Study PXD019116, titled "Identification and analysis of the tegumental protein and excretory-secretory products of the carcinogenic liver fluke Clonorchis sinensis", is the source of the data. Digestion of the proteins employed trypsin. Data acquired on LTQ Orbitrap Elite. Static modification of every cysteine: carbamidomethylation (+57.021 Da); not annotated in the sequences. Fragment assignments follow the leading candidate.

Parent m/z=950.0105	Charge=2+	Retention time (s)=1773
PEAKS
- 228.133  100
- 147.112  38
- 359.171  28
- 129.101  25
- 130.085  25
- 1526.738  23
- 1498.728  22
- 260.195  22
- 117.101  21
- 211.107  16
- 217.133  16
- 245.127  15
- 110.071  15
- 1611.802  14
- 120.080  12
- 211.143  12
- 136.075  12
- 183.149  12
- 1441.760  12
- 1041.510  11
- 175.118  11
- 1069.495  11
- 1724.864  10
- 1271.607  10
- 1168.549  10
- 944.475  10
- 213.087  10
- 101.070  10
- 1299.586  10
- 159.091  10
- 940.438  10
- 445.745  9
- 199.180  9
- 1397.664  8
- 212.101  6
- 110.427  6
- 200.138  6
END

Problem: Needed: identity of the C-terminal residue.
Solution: Lysine (K).

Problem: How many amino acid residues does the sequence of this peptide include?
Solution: It has 16 residues.

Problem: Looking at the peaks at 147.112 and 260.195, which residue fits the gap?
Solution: For a gap of 113.083, the match is leucine or isoleucine (L/I), with residue mass 113.084.

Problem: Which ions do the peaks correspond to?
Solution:
- 228.133: b2
- 147.112: y1
- 359.171: b3
- 129.101: y1-H2O
- 130.085: y1-NH3
- 1526.738: b13
- 1498.728: a13
- 260.195: y2
- 211.107: b2-NH3
- 1441.760: y12
- 1041.510: b9
- 944.475: b8
- 101.070: immonium Q
- 159.091: immonium W
- 1397.664: b12
- 200.138: a2

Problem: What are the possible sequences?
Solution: VQMVSGWRPVQEEILK (firm, 99%)

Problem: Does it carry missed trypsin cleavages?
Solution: Zero.

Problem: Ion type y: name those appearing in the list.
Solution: y1, y2 and y12.

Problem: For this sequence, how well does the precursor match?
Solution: Calc. m/z 950.0115, error -1.0 ppm.

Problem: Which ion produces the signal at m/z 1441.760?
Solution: m/z: 1441.760 | Ion: y12 | Description: the last 12 residues (SGWRPVQEEILK), charge 1+